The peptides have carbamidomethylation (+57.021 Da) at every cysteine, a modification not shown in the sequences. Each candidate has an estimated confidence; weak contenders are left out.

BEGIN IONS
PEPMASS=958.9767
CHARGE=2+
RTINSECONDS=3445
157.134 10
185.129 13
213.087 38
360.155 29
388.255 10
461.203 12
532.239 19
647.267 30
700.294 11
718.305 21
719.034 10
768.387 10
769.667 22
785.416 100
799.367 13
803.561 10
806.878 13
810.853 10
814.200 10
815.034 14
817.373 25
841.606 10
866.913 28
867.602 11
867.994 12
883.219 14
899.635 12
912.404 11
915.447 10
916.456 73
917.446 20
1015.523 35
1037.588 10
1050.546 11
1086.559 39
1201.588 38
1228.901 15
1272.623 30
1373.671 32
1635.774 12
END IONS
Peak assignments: y7 (785.416), y8 (916.456), y10 (1086.559), y11 (1201.588), internal-PD (213.087), y9 (1015.523), y13 (1373.671), internal-PDFTAD (647.267), y12 (1272.623), internal-PDF (360.155), y16^2+ (866.913), internal-PDFTA (532.239), b2 (185.129), internal-PDFT (461.203), y15 (1635.774), y3 (388.255), a2 (157.134), y7-NH3 (768.387)
Assignment: IAPDFTADAVMPNGEIQK
Chance of being right: 99%
Competing matches: nothing close
Calculated monoisotopic mass: 1915.9350 Da | Precursor error: +2.0 ppm | Intensity explained: 65% | Bond coverage: 10 of 17 | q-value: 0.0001 | Protein: Peroxiredoxin PRX3 (PRX3, A0A125YZK4) | Protein's organism: Toxoplasma gondii | Residues whose order the peaks leave open: I1-A2, D4-F5, P12-E15, I16-K18

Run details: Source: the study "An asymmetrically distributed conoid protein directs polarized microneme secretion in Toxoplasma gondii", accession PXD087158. organism=Toxoplasma gondii ME49. Proximity-labelling proteomics in Toxoplasma gondii to map protein neighbourhoods of the inner conoid. CF5-TurboID samples were compared with cytosolic TurboID controls, and N- and C-terminal ICAT TurboID fusions were compared with matching controls, with two to three biological replicates each. Biotinylated proteins enriched on streptavidin magnetic beads, separated by SDS-PAGE, in-gel reduced, alkylated and trypsin-digested; peptides analysed by LC-MS/MS on Orbitrap Astral and Orbitrap Eclipse. Experimental condition: extract: streptavidin enrichment of biotinylated proteins, in-gel tryptic digest. The protease here was trypsin.